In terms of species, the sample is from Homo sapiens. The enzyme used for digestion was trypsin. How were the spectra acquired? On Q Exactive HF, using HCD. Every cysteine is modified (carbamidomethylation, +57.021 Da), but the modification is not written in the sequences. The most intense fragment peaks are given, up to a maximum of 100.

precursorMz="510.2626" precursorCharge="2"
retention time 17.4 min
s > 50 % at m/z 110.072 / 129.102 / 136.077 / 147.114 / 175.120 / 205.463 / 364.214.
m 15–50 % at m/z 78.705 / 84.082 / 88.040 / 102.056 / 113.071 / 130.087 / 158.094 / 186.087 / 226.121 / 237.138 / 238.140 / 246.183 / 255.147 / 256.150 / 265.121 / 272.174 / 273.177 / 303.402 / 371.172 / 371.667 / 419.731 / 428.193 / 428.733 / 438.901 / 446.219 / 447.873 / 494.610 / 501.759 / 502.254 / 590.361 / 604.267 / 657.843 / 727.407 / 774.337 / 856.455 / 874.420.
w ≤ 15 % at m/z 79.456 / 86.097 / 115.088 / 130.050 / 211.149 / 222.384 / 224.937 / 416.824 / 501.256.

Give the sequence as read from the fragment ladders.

Taking the precursor at m/z 510.2626 with its charge of 2+, we get a neutral mass of 1018.511 Da.

y-ion ladder, read starting at the C-terminus, from H2O plus a proton (19.018):
y1 147.114: +128.096 = K
y2 246.183: +99.069 = V
y? 590.361: +344.178 = a gap, not read here
y? 727.407: +137.046 = H
y? 856.455: +129.048 = E
Subtract the last y ion from the whole peptide (MH+): 163.06 = Y

Reading, N- to C-terminus: YEH[344.178]VK (unresolved stretches are given as masses).

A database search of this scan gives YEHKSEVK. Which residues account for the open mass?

- KSE: calculated 344.170, observed 344.178
Calculated mass 1018.508 Da; observed 1018.511 Da.

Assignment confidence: 95%
Explained peaks:
- y1, 147.114
- y2, 246.183
- y5, 590.361
- y6, 727.407
- y6++, 364.214
- y7, 856.455
- y7++, 428.733
- b6, 774.337
- y1-H2O, 129.102
- y1-NH3, 130.087
- y7-H2O++, 419.731
- a2, 265.121
- precursor-H2O++, 501.256
- precursor-NH3++, 501.759
- Imm-K-NH3, 84.082
- Imm-E, 102.056
- Imm-H, 110.072
- Imm-Y, 136.077